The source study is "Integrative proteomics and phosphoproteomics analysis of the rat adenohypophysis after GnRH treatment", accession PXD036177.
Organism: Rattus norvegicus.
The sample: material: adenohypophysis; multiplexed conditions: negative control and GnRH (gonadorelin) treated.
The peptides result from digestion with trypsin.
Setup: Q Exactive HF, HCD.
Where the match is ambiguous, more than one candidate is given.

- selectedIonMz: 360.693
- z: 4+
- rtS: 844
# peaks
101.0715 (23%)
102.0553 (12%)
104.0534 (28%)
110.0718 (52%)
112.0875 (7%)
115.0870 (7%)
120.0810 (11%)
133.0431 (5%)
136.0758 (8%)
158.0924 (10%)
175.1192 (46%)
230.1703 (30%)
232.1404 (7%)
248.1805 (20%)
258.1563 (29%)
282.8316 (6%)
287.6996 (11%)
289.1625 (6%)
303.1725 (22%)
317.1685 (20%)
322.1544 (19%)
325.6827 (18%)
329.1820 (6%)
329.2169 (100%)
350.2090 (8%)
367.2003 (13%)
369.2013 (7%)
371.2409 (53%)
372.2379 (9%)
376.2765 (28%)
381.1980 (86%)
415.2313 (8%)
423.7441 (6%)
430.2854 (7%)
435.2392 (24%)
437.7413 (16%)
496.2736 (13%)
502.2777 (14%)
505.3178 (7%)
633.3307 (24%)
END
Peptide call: [TMT6plex]-HEHQLMLM[Oxidation]R (good, 95%)
Modified residues: a TMT 6/10/11-plex tag on the N-terminus and oxidation on M8; Elemental formula: C58[13C]4H103N18[15N]O16S2; Calculated mass: 1438.7376 Da; Bonds covered: 7 of 8; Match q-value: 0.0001; Taxon: Rattus norvegicus
Fragment matches: 175.1192 y1, 322.1544 y2, 435.2392 y3, 496.2736 b2, 633.3307 b3, 317.1685 b3++, 381.1980 b4++, 437.7413 b5++, 158.0924 y1-NH3, 258.1563 y2-CH4SO, 371.2409 y3-CH4SO, 502.2777 y4-CH4SO, 101.0715 immonium Q, 102.0553 immonium E, 104.0534 immonium M, 110.0718 immonium H, 112.0875 immonium R-NH3, 230.1703 cleaved tag